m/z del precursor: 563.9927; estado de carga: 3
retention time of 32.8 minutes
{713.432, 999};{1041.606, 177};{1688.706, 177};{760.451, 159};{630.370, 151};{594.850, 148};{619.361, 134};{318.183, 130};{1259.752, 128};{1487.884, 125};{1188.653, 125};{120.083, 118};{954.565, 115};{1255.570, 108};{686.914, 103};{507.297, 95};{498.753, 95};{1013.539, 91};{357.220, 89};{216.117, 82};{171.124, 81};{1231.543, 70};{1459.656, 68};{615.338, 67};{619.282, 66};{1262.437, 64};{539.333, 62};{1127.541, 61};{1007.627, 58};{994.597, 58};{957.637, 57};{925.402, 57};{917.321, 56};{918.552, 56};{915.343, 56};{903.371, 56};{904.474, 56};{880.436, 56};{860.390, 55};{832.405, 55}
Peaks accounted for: 713.432: y6, 357.220: y6++, 954.565: y8 +QI, 1041.606: y9 +S, 1188.653: y10 +F, 594.850: y10++, 630.370: y11++ +A, 686.914: y12++ +I, 507.297: y13+++ +F, 318.183: b3 +IGF, 120.083: imm. F
Call: IGFIAFSQIPELAKR
Confidence in the match: 90%
Monoisotopic mass: 1688.9614 Da
Precursor error: -3.0 ppm
Cleavages seen: 7 of 14
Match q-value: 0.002
Observed mass: 1688.956 Da
Residues whose order the peaks leave open: I1-G2, Q8-I9, P10-R15

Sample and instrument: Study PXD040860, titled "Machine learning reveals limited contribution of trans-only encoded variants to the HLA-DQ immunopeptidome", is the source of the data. The sample was sourced from Homo sapiens. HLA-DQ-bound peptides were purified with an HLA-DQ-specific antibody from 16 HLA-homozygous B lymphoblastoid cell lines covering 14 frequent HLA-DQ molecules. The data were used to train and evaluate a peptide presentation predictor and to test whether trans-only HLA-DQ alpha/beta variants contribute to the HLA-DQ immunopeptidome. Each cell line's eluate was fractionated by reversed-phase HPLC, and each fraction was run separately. Sample conditions: run type: fraction series; strain: IHW09093; material: HLA-homozygous B lymphoblastoid cells; medium: RPMI with 15% fetal bovine serum and sodium pyruvate; extract: HLA-DQ-bound peptides (SPVL3 antibody affinity eluate); fraction: RP-HPLC fraction 25. There was no protease digestion in this experiment. MS used: TripleTOF 5600.